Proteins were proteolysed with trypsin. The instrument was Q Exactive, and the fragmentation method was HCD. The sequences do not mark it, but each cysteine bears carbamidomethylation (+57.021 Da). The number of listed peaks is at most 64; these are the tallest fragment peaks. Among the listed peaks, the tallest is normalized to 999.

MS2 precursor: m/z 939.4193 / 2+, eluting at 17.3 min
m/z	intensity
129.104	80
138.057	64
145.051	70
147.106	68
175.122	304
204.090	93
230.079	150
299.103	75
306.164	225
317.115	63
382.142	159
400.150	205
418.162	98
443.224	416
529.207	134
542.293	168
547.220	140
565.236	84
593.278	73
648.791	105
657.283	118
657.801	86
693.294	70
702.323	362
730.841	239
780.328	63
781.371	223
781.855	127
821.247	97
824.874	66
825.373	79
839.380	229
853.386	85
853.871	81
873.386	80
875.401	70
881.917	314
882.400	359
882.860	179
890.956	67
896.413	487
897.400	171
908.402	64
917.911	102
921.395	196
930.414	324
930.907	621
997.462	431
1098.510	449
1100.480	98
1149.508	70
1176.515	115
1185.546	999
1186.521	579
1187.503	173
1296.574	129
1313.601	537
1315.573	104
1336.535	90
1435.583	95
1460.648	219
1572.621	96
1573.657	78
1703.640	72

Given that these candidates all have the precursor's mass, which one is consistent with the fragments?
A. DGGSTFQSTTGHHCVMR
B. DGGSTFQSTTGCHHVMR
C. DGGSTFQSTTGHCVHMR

Best fit: C
Matches among the b and y ions: 22 for A, 22 for B and 24 for C.

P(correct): 0.99
Identified fragments: 175.12: y1, 230.08: b3, 299.10: b4-H2O, 306.16: y2, 317.12: b4, 400.15: b5-H2O, 418.16: b5, 443.22: y3, 542.29: y4, 547.22: b6-H2O, 565.24: b6, 593.28: y10++, 648.79: y11-NH3++, 693.29: b7, 702.32: y5, 730.84: y12++, 780.33: b8, 781.37: y13++, 824.87: y14++, 825.37: y14++ isotope, 839.38: y6, 853.39: y15++, 873.39: y16-NH3++, 881.92: y16++, 896.41: y7, 930.41: precursor-H2O++, 930.91: precursor-NH3++, 997.46: y8, 1098.51: y9, 1176.52: b12, 1185.55: y10, 1296.57: y11-NH3, 1313.60: y11, 1336.54: b13, 1435.58: b14, 1460.65: y12